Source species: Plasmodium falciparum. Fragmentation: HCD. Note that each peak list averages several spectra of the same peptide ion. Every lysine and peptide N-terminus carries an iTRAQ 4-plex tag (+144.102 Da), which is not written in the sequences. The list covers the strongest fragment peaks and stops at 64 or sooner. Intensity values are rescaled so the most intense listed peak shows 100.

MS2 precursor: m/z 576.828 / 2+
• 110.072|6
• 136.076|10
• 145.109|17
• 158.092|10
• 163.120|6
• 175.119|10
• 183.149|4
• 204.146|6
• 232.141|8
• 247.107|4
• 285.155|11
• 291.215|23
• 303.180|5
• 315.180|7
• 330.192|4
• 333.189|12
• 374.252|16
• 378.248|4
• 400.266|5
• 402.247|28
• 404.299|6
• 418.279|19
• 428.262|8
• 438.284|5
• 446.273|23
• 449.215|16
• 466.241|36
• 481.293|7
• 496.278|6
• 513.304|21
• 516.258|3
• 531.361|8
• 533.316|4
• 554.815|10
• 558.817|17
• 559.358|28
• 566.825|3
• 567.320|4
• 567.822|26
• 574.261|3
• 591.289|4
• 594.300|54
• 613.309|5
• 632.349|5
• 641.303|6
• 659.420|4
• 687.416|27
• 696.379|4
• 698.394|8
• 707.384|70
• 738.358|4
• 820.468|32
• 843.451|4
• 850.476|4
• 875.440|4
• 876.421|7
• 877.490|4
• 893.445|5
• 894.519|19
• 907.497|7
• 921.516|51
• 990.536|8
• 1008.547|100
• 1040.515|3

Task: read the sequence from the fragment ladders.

With m/z 576.828 and charge 2+, the precursor has a neutral mass of 1151.641 Da.

y ions in order from the C-terminus, measured from water plus a proton (19.018):
y1 175.119: +156.101 = R
y? 303.180: +128.061 = a gap, perhaps Q, or A + G
y? 466.241: +163.061 = Y
y? 594.300: +128.059 = Q
y? 707.384: +113.084 = L/I
y? 820.468: +113.084 = L/I
y? 921.516: +101.048 = T
From the last y ion to the intact peptide (MH+): 231.13 = S with the terminal +144.10

b series from the N-terminal end, starting value H+ (1.007):
b1 232.141: +231.134 = S with the terminal +144.10
b2 333.189: +101.048 = T
b3 446.273: +113.084 = L/I
b4 559.358: +113.085 = L/I
b5 687.416: +128.058 = Q
b6 850.476: +163.060 = Y
b7 907.497: +57.021 = G
MH+ - H2O - last b ion: 227.14 = a gap, perhaps A + R, or L/I + N, or Q + V

From b 907.497, y 175.119 and the neutral mass: 71.04 = A

The matched peptide reads STLLQYGAR and has a calculated mass of 1151.642 Da. Caveat: nothing in these steps tells L from I.

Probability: 99%
Peak annotations: y1 175.119, y3 303.180, y4 466.241, y5 594.300, y6 707.384, y7 820.468, y8 921.516, b1 232.141, b2 333.189, b3 446.273, b4 559.358, b5 687.416, b6 850.476, b7 907.497, y1-NH3 158.092, y4-NH3 449.215, b2-H2O 315.180, b3-H2O 428.262, a1 204.146, a3 418.279, a4 531.361, a5 659.420, precursor-H2O++ 567.822, Imm-Y 136.076, tag ion 145.109